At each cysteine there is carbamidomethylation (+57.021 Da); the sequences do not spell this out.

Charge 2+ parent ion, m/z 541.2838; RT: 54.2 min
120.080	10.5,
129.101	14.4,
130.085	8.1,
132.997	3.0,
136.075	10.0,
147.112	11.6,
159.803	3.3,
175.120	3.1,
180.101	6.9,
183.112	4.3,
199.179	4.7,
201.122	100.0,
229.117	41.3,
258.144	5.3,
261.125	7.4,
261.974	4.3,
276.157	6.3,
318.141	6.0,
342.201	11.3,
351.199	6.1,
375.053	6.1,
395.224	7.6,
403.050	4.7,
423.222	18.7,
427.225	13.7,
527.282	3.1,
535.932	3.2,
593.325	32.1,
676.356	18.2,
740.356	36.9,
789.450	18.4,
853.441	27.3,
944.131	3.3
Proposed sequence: DLLM(+15.99)GIFEK - very high
Precursor mass error: +0.5 ppm; Bond coverage: 6 of 8; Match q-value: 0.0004; Protein's organism: Caenorhabditis elegans; Order taken from the database: D1-L2, G5-I6
What each peak is: 147.112 y(1) | 276.157 y(2) | 423.222 y(3) | 593.325 y(5) | 740.356 y(6) | 853.441 y(7) | 427.225 y(7)(2+) | 229.117 b(2) | 342.201 b(3) | 129.101 y(1)-H2O | 130.085 y(1)-NH3 | 258.144 y(2)-H2O | 789.450 y(7)-CH4SO | 395.224 y(7)-CH4SO(2+) | 201.122 a(2) | 261.125 int LM(+15.99) | 120.080 imm F

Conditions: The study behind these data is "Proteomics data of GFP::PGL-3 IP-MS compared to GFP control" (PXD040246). Species: Caenorhabditis elegans. Experimental condition: material: embryos; treatment: heat stress (26 °C); extract: GFP-Trap immunoprecipitation. Proteins were proteolysed with trypsin. Instrument: Orbitrap Exploris 480, HCD.